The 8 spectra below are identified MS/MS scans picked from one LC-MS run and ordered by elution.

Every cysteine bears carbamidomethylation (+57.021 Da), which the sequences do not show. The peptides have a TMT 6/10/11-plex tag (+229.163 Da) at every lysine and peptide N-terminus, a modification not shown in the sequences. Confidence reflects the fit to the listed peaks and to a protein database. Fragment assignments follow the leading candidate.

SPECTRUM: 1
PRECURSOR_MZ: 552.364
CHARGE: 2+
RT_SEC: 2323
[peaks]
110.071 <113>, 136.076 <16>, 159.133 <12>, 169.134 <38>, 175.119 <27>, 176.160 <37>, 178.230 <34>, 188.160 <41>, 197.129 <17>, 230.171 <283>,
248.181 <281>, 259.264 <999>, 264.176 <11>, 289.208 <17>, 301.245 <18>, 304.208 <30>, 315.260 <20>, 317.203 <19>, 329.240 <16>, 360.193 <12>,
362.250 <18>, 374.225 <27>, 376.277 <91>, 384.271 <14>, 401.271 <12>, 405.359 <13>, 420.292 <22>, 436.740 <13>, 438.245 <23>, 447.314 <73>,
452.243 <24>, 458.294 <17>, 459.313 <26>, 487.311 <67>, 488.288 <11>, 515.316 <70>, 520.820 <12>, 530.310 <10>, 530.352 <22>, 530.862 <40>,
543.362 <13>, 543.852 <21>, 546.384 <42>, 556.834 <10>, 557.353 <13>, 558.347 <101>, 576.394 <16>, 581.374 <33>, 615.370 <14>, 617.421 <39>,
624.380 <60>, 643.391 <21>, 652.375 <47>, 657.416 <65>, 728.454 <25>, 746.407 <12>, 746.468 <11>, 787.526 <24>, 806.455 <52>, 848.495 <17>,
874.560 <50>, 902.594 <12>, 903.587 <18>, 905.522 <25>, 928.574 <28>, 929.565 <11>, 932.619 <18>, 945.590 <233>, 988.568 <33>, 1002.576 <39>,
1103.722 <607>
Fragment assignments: y1 +K 376.277; y2 +A 447.314; y3 +V 546.384; y4 +A 617.421; y6 +GL 787.526; b1 +S 317.203; b2 +G 374.225; b3 +L 487.311; b4 +A 558.347; b5 +V 657.416; b6 +A 728.454; a1 289.208; a3 459.313; a4 530.352; precursor-H2O++ 543.362; precursor-NH3++ 543.852; precursor 1103.722; intact tag 230.171
Interpretation: SGLAVAK 0.90

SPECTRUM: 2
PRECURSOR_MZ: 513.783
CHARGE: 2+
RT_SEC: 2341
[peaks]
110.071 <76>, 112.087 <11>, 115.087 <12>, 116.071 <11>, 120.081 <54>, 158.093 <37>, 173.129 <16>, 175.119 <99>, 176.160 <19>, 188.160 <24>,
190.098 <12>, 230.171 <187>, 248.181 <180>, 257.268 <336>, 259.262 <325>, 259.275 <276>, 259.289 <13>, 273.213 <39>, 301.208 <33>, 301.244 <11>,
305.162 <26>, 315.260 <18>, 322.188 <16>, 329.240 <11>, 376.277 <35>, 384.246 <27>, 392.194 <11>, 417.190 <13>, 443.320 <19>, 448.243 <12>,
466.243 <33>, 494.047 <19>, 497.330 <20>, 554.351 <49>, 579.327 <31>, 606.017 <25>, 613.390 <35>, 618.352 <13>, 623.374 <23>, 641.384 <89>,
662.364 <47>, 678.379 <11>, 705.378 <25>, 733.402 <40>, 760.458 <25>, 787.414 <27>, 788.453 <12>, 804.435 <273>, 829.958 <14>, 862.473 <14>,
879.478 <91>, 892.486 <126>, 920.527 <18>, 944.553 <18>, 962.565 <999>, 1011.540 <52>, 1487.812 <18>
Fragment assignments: y1 +R 175.119; y2 +F 322.188; y4 +GS 466.243; y5 +L 579.327; b1 +A 301.208; b2 +M(ox) 448.243; b4 +LG 618.352; b5 +S 705.378; y1-NH3 158.093; y2-NH3 305.162; y3-NH3 392.194; y6-CH4SO 662.364; b2-CH4SO 384.246; b3-CH4SO 497.330; b4-CH4SO 554.351; b5-CH4SO 641.384; b6-CH4SO 788.453; a1 273.213; Imm-R-NH3 112.087; Imm-F 120.081; intact tag 230.171
Interpretation: AM(ox)LGSFR 0.90

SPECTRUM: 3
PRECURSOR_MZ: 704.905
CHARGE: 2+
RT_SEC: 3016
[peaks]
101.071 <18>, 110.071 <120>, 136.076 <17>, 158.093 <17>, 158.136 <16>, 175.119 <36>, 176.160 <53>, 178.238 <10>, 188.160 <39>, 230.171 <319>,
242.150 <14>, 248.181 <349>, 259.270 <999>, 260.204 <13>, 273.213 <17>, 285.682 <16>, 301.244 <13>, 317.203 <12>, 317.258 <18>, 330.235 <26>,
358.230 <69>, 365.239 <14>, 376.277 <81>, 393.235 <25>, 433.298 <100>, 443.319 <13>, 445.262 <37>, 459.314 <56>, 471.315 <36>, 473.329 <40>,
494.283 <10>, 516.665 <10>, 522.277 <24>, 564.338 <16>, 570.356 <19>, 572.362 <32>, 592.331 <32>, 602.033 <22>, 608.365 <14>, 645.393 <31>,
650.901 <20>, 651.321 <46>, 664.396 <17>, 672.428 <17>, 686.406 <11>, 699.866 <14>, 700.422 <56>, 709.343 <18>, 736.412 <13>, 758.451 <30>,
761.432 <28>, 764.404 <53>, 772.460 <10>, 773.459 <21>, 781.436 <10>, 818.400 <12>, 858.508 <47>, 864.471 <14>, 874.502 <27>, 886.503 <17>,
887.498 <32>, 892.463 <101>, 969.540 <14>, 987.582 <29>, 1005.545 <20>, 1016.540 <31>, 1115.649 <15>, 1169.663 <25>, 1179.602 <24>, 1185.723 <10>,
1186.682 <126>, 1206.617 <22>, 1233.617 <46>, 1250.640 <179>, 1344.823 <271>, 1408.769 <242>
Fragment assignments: y1 +K 376.277; b1 +Q 358.230; b2 +L 471.315; b3 +T 572.362; b4 +Q 700.422; b5 +W 886.503; y2-CH4SO 459.314; y3-CH4SO 645.393; y4-CH4SO 773.459; y5-CH4SO 874.502; y6-CH4SO 987.582; b6-CH4SO 969.540; a1 330.235; a2 443.319; a4 672.428; a5 858.508; Imm-Q 101.071; intact tag 230.171
Interpretation: QLTQWM(ox)K 0.90

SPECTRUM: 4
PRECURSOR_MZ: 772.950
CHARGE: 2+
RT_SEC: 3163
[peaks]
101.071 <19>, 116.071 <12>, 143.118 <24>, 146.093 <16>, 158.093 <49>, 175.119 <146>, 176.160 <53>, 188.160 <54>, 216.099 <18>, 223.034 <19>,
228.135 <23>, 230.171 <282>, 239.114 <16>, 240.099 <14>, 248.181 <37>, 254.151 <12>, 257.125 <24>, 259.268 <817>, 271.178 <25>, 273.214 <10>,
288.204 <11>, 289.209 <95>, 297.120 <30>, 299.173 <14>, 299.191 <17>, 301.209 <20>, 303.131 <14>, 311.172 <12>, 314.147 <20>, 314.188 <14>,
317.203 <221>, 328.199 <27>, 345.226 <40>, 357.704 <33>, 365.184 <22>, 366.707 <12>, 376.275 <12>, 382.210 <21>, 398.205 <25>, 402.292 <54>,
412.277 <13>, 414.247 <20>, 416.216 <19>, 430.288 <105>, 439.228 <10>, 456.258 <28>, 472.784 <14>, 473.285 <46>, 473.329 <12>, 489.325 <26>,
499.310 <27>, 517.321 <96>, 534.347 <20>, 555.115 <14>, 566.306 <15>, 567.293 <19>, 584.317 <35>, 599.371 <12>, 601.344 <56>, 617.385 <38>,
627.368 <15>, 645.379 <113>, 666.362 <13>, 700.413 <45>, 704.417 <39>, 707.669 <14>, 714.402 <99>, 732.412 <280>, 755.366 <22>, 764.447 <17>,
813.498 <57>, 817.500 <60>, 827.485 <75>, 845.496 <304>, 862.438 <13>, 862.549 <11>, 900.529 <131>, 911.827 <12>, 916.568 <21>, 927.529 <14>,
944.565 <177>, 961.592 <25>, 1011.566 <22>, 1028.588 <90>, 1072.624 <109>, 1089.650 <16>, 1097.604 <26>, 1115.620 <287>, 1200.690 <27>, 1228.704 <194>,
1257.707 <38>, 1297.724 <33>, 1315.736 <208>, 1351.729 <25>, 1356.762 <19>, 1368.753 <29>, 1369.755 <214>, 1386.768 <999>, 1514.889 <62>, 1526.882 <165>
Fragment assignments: y1 +R 175.119; y2 +I 288.204; y3 +G 345.226; y4 +Q 473.285; y5 +Q 601.344; y6 +V 700.413; y7 +L 813.498; y8 +S 900.529; y9 +Q 1028.588; y10 +S 1115.620; y11 +L 1228.704; b1 +S 317.203; b2 +L 430.288; b3 +S 517.321; b4 +Q 645.379; b5 +S 732.412; b6 +L 845.496; b7 +V 944.565; b8 +Q 1072.624; b9 +Q 1200.690; b10 +G 1257.707; y1-NH3 158.093; y2-NH3 271.178; y3-NH3 328.199; y4-NH3 456.258; y5-NH3 584.317; y9-NH3 1011.566; y10-H2O 1097.604; b2-H2O 412.277; b3-H2O 499.310; b4-H2O 627.368; b5-H2O 714.402; b6-H2O 827.485; a1 289.209; a2 402.292; a3 489.325; a4 617.385; a5 704.417; a6 817.500; a7 916.568; precursor-NH3++ 764.447; int SQ 216.099; int VQ 228.135; int QQ 257.125; int QGI 299.173; int SQS 303.131; int QQG 314.147; int LSQS 416.216; Imm-Q 101.071; intact tag 230.171
Interpretation: SLSQSLVQQGIR 0.99

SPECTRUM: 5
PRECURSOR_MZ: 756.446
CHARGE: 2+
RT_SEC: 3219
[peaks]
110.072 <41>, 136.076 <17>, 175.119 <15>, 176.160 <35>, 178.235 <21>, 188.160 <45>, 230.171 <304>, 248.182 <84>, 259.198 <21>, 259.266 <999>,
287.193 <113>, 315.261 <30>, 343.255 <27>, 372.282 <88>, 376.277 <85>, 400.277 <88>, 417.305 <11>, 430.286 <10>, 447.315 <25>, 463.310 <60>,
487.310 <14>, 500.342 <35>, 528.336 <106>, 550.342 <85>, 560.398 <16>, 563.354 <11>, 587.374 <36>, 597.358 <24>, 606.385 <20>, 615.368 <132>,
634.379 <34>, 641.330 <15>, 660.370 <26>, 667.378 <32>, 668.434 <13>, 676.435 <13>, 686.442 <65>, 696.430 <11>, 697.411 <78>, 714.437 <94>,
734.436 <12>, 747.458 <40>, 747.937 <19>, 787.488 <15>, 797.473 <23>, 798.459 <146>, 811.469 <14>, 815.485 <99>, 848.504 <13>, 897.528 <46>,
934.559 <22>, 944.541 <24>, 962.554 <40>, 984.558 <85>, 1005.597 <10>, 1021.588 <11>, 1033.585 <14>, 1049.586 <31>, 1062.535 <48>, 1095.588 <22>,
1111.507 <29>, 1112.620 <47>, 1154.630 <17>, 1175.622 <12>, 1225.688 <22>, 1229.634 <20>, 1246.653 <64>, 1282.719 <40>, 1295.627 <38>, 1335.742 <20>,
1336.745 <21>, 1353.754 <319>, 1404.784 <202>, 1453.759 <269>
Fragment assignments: y1 +K 376.277; y2 +S 463.310; y3 +S 550.342; y4 +F 697.411; y5 +T 798.459; y6 +V 897.528; y7 +S 984.558; y8 +Q 1112.620; b1 +G 287.193; b2 +I 400.277; b3 +Q 528.336; b4 +S 615.368; b5 +V 714.437; b6 +T 815.485; b7 +F 962.554; b8 +S 1049.586; y8-NH3 1095.588; b4-H2O 597.358; b5-H2O 696.430; b6-H2O 797.473; b7-H2O 944.541; a1 259.198; a2 372.282; a3 500.342; a4 587.374; a5 686.442; a6 787.488; a7 934.559; a8 1021.588; precursor-NH3++ 747.937; intact tag 230.171
Interpretation: GIQSVTFSSK 0.99

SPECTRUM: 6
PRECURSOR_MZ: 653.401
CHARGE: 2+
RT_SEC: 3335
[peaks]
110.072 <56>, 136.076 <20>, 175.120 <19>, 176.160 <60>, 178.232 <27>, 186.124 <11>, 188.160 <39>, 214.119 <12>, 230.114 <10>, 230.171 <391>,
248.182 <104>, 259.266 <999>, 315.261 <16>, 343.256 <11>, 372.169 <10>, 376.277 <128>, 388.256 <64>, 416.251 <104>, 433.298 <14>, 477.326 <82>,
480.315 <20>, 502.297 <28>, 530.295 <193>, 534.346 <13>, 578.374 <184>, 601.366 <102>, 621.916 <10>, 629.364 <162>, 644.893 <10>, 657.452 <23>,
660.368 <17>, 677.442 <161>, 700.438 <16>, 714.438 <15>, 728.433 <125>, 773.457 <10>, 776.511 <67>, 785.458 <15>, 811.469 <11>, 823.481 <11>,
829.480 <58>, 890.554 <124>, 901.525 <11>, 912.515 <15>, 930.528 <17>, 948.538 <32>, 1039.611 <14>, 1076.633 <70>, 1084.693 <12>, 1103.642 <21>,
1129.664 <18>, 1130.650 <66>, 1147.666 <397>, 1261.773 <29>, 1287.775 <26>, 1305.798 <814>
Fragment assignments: y1 +K 376.277; y2 +T 477.326; y3 +T 578.374; y4 +V 677.442; y5 +V 776.511; y6 +N 890.554; b1 +W 416.251; b2 +N 530.295; b3 +V 629.364; b4 +V 728.433; b5 +T 829.480; b6 +T 930.528; b5-H2O 811.469; b6-H2O 912.515; a1 388.256; a2 502.297; a3 601.366; a4 700.438; precursor-NH3++ 644.893; precursor 1305.798; intact tag 230.171
Interpretation: WNVVTTK 0.99

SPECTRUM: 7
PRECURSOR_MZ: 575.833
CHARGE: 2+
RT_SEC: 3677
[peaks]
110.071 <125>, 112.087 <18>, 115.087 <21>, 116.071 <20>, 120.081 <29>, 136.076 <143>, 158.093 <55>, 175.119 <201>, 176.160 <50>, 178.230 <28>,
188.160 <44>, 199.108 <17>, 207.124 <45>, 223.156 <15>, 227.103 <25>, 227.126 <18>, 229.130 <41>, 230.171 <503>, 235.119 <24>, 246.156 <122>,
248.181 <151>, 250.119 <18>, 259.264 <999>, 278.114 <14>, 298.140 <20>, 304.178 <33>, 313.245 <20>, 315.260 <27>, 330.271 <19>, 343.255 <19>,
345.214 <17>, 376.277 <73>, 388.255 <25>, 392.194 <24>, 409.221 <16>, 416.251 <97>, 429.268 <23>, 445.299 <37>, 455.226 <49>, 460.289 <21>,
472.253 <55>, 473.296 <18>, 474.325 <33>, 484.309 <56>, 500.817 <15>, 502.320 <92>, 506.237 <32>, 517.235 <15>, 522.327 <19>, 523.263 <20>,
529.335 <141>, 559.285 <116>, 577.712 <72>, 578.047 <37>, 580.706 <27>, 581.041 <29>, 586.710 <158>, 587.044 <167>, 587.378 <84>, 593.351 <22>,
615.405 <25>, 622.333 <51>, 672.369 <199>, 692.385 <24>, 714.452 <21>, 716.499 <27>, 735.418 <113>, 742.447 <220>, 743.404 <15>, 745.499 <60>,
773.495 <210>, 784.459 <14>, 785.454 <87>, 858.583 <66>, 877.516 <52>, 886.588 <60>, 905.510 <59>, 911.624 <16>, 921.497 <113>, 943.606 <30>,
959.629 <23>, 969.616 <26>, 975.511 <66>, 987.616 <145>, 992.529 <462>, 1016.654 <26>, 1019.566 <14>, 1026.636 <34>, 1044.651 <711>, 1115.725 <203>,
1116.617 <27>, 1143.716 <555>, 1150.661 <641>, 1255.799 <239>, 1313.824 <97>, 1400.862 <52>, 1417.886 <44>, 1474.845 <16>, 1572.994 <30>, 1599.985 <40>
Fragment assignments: y1 +R 175.119; y2 +A 246.156; y3 +Y 409.221; y4 +N 523.263; y5 +V 622.333; y6 +L 735.418; b1 +W 416.251; b2 +L 529.335; b4 +VN 742.447; b5 +Y 905.510; y1-NH3 158.093; y2-NH3 229.130; y3-NH3 392.194; y4-NH3 506.237; a1 388.255; a4 714.452; a5 877.516; precursor 1150.661; Imm-R-NH3 112.087; Imm-Y 136.076; intact tag 230.171
Interpretation: WLVNYAR 0.90

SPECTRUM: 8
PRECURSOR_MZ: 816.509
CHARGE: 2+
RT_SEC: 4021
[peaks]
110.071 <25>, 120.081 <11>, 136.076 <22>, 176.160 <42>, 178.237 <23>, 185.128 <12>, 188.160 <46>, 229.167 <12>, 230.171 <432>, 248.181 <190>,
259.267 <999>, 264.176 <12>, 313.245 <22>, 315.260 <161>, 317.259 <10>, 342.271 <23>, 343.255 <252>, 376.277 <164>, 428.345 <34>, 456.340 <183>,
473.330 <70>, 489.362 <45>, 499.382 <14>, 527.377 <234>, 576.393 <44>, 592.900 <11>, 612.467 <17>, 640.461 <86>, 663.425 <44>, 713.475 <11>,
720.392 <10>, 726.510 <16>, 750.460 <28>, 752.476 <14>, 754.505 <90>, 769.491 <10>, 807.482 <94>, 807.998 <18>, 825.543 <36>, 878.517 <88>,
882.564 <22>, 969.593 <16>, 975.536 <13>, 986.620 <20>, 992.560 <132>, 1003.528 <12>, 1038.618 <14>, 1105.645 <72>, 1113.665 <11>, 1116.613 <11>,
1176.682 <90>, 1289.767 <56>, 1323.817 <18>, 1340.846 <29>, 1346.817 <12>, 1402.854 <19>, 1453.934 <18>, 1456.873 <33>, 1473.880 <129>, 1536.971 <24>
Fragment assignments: y1 +K 376.277; y2 +L 489.362; y3 +S 576.393; y4 +S 663.425; y5 +S 750.460; y6 +G 807.482; y7 +A 878.517; y8 +N 992.560; y9 +I 1105.645; y10 +A 1176.682; y11 +I 1289.767; b1 +I 343.255; b2 +I 456.340; b3 +A 527.377; b4 +I 640.461; b5 +N 754.505; b6 +A 825.543; b7 +G 882.564; b8 +S 969.593; y8-NH3 975.536; b9-H2O 1038.618; a1 315.260; a2 428.345; a3 499.382; a4 612.467; a5 726.510; precursor-NH3++ 807.998; int IA 185.128; intact tag 230.171
Interpretation: IIAINAGSSSLK 0.99

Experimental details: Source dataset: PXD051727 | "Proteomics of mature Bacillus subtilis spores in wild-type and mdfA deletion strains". The analysed material came from Bacillus subtilis PY79. Experimental condition: strain: PY79; material: mature spores; extract: high pH reversed-phase peptide fraction; fraction: 7. Peptides were generated by digestion with trypsin. MS used: Orbitrap Fusion.